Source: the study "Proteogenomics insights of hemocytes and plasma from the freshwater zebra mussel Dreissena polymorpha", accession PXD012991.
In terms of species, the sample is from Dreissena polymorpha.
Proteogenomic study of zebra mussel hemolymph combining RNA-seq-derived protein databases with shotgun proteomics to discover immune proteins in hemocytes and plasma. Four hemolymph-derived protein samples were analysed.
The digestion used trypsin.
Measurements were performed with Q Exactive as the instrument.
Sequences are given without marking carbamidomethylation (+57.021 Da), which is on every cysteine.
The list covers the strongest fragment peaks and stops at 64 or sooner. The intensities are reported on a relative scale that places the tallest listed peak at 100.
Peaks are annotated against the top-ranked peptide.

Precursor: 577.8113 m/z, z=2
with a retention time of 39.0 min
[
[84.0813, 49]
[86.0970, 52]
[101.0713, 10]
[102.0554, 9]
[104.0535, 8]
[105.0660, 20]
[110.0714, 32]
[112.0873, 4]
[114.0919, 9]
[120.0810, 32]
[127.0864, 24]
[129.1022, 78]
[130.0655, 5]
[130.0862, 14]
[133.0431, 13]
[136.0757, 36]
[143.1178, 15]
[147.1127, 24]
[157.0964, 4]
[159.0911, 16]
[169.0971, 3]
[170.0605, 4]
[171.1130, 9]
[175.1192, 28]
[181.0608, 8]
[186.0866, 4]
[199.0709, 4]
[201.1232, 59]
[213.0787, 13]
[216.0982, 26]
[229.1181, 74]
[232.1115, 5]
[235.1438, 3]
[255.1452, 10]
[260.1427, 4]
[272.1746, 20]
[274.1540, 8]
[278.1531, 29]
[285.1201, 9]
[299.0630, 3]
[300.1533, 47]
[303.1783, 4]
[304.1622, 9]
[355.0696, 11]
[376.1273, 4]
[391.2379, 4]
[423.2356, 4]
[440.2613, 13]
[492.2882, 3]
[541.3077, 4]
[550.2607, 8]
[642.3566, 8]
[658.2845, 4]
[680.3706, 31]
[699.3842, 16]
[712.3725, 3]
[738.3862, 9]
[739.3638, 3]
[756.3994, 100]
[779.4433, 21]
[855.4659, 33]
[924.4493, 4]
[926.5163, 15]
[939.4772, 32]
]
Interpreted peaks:
y1	175.1192
y2	272.1746
y4	440.2613
y5	541.3077
y6	642.3566
y7	699.3842
y8	756.3994
y9	855.4659
y10	926.5163
b2	229.1181
b3	300.1533
y2-NH3	255.1452
y4-NH3	423.2356
y8-H2O	738.3862
y8-NH3	739.3638
a2	201.1232
int. VG-CO	129.1022
int. AV-CO	143.1178
int. VG	157.0964
int. PA	169.0971
int. AV	171.1130
Imm-L/I	86.0970
Imm-R-NH3	112.0873
Best match: DLAVGGTTPAPR, probability 99%
Elemental formula: C49H83N15O17; Monoisotopic mass: 1153.6091 Da; Precursor mass error: -0.9 ppm; Intensity explained: 52%; Bond coverage: 9 of 11; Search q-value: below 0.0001; Protein: Dynactin subunit 1 (DPMN_098470, A0A9D4LD31); Location: 161-172; Protein's organism: Dreissena polymorpha; Order taken from the database: D1-L2, P9-A10
Another precursor seems to contribute: SQCVSTVAFR (2+, m/z 577.78): b2 216.0982, b3 376.1273, y6 680.3706, y7 779.4433, y8 939.4772